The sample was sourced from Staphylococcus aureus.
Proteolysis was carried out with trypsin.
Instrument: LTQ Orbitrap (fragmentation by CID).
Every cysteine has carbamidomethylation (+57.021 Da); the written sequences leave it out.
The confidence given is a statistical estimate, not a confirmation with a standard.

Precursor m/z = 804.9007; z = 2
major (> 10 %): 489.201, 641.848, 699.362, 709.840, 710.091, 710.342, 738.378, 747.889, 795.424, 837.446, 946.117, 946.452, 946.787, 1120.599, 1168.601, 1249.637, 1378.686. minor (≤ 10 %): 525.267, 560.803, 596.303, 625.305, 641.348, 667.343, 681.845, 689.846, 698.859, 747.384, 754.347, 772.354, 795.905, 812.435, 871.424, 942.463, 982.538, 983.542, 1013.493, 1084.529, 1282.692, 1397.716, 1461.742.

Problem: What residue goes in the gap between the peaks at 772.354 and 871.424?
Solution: Gap: 99.070 | Match: valine (V) | Residue mass: 99.068

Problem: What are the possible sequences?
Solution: MVEEPSVVAAASYGAK 99%

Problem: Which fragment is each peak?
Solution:
489.201,b4
525.267,y5
560.803,y12++
596.303,y6
667.343,y7
689.846,y14++
738.378,y8
754.347,b7-H2O
772.354,b7
837.446,y9
871.424,b8
942.463,b9
1013.493,b10
1084.529,b11
1120.599,y12
1249.637,y13
1378.686,y14